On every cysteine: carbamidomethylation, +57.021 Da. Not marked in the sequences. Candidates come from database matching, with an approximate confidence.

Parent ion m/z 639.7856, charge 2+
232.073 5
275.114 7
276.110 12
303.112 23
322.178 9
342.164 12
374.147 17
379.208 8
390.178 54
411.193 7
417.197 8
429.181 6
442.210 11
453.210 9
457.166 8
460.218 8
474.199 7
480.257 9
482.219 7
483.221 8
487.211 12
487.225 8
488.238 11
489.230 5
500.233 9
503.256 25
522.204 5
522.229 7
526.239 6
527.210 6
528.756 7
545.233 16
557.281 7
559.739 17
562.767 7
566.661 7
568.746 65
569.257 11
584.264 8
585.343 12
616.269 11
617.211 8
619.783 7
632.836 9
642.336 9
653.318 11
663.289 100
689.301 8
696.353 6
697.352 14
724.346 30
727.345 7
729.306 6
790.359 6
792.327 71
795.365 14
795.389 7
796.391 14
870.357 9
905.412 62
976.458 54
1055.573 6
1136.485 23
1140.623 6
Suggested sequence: AACALECIHAY (99%)
Calculated mass: 1277.5533 Da
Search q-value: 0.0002
Source protein: Dimethylallyltransferase/geranyltranstransferase (CCNA_02150, A0A0H3C9P5)
Order taken from the database: H9-Y11
Fragment ions: 663.289 y5, 792.327 y6, 568.746 y9++, 905.412 y7, 390.178 y3, 976.458 y8, 503.256 y4, 303.112 b3, 1136.485 y9, 559.739 y9-H2O++, 374.147 b4, 616.269 b6, 453.210 y7++, 487.225 b5, 275.114 a3, 474.199 internal CALE, 232.073 internal AC

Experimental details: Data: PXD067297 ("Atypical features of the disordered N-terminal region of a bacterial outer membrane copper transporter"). The origin of the sample is Caulobacter vibrioides NA1000. Experimental condition: strain: NA1000; medium: PYE. The protease used was trypsin. Instrument of acquisition: timsTOF Pro.